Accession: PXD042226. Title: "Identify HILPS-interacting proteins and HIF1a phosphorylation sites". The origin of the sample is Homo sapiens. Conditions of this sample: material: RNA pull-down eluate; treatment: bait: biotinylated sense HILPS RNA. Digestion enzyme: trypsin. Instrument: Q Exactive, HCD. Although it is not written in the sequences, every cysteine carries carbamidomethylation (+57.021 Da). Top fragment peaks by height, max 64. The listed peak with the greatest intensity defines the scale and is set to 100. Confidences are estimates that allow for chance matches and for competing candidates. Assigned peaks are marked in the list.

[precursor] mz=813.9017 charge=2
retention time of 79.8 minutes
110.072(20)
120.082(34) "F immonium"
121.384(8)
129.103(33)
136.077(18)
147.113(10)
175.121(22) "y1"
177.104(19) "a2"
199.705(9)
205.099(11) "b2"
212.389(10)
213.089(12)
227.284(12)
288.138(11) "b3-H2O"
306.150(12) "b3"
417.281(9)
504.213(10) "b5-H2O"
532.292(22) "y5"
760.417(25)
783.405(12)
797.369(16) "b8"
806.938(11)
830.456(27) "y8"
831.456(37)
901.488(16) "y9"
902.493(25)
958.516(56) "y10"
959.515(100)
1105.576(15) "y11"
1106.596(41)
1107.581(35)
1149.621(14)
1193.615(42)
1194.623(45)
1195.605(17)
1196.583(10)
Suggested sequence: GFTESFGAANISQAAR
Confidence in the match: very strong
Close rivals: -
Theoretical neutral mass: 1625.7798 Da
Share of listed intensity explained: 33%
Cleavages seen: 8 of 15
Protein's organism: Homo sapiens
Precursor neutral mass: 1625.789 Da
Order taken from the database: G1-F2, E4-S5, A9-I11, S12-A15